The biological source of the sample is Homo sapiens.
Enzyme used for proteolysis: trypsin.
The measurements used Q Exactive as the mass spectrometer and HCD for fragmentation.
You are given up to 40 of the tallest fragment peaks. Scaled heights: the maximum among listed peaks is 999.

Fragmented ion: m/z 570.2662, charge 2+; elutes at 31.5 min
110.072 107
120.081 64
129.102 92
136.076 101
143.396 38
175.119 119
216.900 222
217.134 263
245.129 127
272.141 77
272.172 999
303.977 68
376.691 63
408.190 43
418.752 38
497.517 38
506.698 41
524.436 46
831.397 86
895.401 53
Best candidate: PFYTM[+15.9949]PDPR (confidence 95%)
Elemental formula: C52H74N12O15S
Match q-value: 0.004
Species: Homo sapiens
Identified fragments:
* 120.081 = imm. F
* 136.076 = imm. Y
* 175.119 = y1+
* 217.134 = a2+
* 245.129 = b2+
* 272.172 = y2+
* 408.190 = b3+
* 831.397 = y7-CH4SO+
* 895.401 = y7+